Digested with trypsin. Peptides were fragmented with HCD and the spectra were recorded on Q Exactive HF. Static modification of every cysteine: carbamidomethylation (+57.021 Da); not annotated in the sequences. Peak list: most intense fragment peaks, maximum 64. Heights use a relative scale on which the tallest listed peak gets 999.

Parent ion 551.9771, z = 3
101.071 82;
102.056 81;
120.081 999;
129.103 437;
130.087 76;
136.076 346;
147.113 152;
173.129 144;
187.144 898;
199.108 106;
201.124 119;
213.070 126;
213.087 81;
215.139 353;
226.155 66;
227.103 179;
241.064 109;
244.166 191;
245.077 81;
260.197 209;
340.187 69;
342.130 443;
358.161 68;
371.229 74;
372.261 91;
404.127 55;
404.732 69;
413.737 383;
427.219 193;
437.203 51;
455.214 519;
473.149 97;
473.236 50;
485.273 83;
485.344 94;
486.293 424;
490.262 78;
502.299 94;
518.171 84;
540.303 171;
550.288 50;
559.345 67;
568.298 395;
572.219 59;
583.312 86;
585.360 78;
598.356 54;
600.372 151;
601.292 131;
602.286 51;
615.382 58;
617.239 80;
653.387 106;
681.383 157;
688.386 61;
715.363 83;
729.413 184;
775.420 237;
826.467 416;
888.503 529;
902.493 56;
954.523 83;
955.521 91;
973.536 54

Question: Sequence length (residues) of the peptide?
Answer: It contains 14 residues.

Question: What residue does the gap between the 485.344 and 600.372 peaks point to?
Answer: gap=115.028; residue=aspartate (D); residue mass=115.027

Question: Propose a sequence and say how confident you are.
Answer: LPDEILFPEDIKPK
Probability: 99%

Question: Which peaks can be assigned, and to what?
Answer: immonium E = 102.056 | immonium F = 120.081 | y1-H2O = 129.103 | y1-NH3 = 130.087 | y1 = 147.113 | y2-H2O = 226.155 | y2 = 244.166 | int. PDE = 342.130 | int. DEI = 358.161 | y3 = 372.261 | y7-H2O++ = 404.732 | y7++ = 413.737 | a4 = 427.219 | b4-H2O = 437.203 | b4 = 455.214 | y4 = 485.344 | a5 = 540.303 | b5-H2O = 550.288 | b5 = 568.298 | int. PEDIK = 583.312 | y5 = 600.372 | a6 = 653.387 | b6 = 681.383 | int. PDEILF = 715.363 | y6 = 729.413 | y7 = 826.467 | y8-H2O = 955.521 | y8 = 973.536

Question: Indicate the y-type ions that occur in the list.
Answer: y1, y2, y3, y4, y5, y6, y7 and y8.

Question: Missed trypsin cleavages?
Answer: None.